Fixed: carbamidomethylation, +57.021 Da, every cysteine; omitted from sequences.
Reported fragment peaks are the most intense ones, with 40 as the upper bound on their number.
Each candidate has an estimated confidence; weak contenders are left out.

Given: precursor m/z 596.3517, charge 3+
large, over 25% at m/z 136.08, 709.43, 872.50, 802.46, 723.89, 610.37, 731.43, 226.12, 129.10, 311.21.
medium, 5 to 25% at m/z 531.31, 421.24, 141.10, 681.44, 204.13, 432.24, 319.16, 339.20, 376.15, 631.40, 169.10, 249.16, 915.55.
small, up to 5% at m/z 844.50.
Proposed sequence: RVPLSGVYLASIVIDGK (near certain, 99%)
Bond coverage: 9 of 16
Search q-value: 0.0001
Organism: Pseudomonas putida
Neutral mass: 1786.033 Da
Fragment ions: 136.08 (immonium Y) | 709.43 (b7) | 872.50 (b8) | 802.46 (y8) | 610.37 (b6) | 731.43 (y7) | 129.10 (y1-H2O) | 531.31 (y5) | 681.44 (a7) | 204.13 (y2) | 432.24 (y4) | 319.16 (y3) | 915.55 (y9) | 844.50 (a8)

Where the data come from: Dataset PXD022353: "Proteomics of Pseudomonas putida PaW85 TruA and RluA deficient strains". Derived from Pseudomonas putida KT2440. Experimental condition: strain: PaW85 (KT2440 isogenic); material: whole cells; genotype: truA deletion; medium: M9 glucose + casamino acids; time: mid-log phase. Digestion was done with trypsin. Acquisition was done on LTQ Orbitrap XL.